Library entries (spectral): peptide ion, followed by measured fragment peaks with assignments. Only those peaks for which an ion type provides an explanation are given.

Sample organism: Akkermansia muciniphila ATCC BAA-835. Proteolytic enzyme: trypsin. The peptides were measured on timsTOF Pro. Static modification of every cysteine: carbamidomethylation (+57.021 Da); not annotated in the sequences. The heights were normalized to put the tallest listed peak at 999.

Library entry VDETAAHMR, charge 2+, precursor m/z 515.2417
215.11 104 b2
344.14 90 b3
399.19 46 y7-H2O(2+)
443.22 109 y3
445.19 48 b4
585.29 505 y5
668.33 60 y6-H2O
686.34 651 y6
797.37 154 y7-H2O
815.38 515 y7
913.37 57 y8-NH3
930.41 999 y8
1029.48 880 parent
Confidence: 99%

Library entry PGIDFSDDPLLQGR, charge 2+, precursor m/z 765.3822
383.19 55 b4
473.28 13 y4
530.26 26 b5
683.42 85 y6
732.32 15 b7
756.38 20 parent-H2O(2+)
798.44 27 y7
847.34 49 b8
913.48 20 y8
1000.50 20 y9
1147.57 19 y10
1262.60 14 y11
1529.75 999 parent
Confidence: 99%